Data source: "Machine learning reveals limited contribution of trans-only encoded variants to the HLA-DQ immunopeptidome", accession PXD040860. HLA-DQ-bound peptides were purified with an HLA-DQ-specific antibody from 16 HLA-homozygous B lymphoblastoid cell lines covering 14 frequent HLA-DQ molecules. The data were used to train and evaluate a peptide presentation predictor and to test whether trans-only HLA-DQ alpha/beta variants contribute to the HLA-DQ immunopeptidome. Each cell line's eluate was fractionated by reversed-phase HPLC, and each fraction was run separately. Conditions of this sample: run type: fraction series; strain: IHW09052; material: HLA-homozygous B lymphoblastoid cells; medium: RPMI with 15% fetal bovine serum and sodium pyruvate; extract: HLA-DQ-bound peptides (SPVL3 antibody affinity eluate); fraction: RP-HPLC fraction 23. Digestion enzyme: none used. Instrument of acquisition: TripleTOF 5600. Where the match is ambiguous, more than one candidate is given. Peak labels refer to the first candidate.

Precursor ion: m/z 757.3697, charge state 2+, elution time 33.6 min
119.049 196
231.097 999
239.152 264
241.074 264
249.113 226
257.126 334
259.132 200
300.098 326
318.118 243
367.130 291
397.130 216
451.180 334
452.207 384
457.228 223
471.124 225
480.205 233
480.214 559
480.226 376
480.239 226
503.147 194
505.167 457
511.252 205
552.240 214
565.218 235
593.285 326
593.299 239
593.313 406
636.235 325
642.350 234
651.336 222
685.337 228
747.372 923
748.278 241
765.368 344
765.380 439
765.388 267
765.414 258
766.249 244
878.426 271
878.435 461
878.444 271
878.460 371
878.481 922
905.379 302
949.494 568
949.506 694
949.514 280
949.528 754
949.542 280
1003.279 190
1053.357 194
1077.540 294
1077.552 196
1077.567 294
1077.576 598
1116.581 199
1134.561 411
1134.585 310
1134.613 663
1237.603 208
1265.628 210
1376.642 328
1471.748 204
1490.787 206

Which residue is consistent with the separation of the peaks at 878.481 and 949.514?
For a gap of 71.033, the match is alanine (A), with residue mass 71.037.

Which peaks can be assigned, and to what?
249.113: y2 +ET; 565.218: y5 +QGM; 367.130: b4; 480.226: b5 +I; 593.299: b6 +I; 765.388: b8 +TA; 878.481: b9 +I; 949.514: b10 +A; 1077.567: b11 +Q; 1134.585: b12 +G; 1265.628: b13 +M; 231.097: y2-18; 747.372: b8-18; 1116.581: b12-18; 1376.642: b14-18; 257.126: int AQG

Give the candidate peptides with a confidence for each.
DHGGIITAIAQGMET, probability 99%